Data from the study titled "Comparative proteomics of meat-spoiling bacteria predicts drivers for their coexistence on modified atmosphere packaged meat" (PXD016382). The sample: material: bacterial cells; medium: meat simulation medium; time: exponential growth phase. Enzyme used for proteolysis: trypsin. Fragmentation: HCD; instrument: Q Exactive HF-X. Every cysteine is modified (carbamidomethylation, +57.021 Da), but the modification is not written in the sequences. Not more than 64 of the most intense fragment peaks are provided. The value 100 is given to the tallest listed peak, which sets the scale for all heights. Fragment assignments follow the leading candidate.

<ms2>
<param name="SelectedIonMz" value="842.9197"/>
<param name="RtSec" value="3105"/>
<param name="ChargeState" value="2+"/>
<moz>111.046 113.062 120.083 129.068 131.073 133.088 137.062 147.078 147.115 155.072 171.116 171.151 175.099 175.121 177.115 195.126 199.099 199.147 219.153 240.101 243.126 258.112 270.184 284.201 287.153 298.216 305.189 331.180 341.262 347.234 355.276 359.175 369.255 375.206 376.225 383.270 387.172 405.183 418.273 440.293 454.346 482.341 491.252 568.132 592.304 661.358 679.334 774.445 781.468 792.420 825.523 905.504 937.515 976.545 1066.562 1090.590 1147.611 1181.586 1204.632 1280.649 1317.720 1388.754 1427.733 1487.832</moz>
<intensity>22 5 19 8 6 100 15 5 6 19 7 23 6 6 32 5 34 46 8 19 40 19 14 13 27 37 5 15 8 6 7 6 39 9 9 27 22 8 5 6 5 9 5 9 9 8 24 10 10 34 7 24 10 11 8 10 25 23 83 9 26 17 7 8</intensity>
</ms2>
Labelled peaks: y(1)+ 147.115 | y(3)+ 347.234 | y(4)+ 418.273 | y(6)+ 661.358 | y(7)+ 774.445 | y(8)+ 937.515 | y(9)+ 1066.562 | y(10)+ 1181.586 | y(11)+ 1280.649 | y(12)+ 1427.733 | b(2)+ 258.112 | b(3)+ 405.183 | b(2)-H2O+ 240.101 | b(3)-H2O+ 387.172 | immonium F 120.083
Interpretation: EQFVDEYLNEASIK (prob. 0.99)
Modified residues: none
Elemental formula: C75H113N17O27
Monoisotopic mass: 1683.7992 Da
Intensity explained: 16%
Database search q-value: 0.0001
Species: Carnobacterium divergens
Residues the ladder does not order: E1-Q2, N9-E10, S12-I13
Likely interfering peptide: VVVALGGNAILSTDASAK/2 at m/z 843.49, with b(2)+ 199.147 | b(3)+ 298.216 | y(3)+ 305.189 | b(4)+ 369.255 | y(4)+ 376.225 | b(5)+ 482.341 | y(5)+ 491.252 | y(6)+ 592.304 | y(7)+ 679.334 | b(9)+ 781.468 | y(8)+ 792.420 | y(9)+ 905.504 | y(10)+ 976.545 | y(11)+ 1090.590 | y(12)+ 1147.611 | y(13)+ 1204.632 | y(14)+ 1317.720 | y(15)+ 1388.754 | y(16)+ 1487.832